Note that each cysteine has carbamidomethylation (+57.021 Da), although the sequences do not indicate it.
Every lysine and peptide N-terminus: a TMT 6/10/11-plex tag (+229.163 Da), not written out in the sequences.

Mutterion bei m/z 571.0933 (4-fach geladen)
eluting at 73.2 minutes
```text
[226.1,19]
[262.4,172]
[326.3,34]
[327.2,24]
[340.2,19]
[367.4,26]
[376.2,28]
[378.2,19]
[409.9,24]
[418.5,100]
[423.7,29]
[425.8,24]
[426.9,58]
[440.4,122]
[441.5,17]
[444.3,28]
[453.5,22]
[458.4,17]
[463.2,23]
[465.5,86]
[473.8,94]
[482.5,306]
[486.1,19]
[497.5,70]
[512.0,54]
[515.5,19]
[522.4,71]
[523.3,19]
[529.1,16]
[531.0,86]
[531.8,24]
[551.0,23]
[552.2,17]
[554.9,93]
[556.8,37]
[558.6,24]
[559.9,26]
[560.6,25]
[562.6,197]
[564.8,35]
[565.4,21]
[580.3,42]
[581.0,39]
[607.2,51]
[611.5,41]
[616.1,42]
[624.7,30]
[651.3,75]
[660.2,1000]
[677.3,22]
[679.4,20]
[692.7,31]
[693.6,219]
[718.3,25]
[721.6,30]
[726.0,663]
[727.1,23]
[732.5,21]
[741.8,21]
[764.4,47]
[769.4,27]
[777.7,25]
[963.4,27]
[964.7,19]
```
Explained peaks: 376.2 y1, 418.5 b5++, 440.4 y7+++, 444.3 b2, 482.5 b6++, 531.0 b7++, 554.9 y5++, 611.5 y6++, 660.2 y7++, 693.6 a4, 721.6 b4, 963.4 b6
Potential peptides:
* TLYNNQPIDFLKK	0.99
Modifications: only the fixed ones; Molecular formula: C98[13C]12H176N21[15N]3O27; Precursor error: -0.4 ppm; Intensity explained: 44%; Bond coverage: 7 of 12; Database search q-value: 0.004; Order taken from the database: T1-L2, Y3-N4, D9-K12

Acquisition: Species listed for the study: Homo sapiens and Mus musculus. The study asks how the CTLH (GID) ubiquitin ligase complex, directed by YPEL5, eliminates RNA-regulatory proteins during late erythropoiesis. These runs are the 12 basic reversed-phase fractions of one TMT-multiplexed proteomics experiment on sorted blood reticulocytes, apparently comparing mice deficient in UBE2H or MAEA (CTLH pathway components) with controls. Sample conditions: material: sorted blood reticulocytes; method: TMT multiplexed, SPS-MS3 with FAIMS; fraction: BPRP fraction 06. Digested with trypsin. Peptide fragmentation: CID. Fragments were measured at unit resolution, so match them within 0.5 m/z.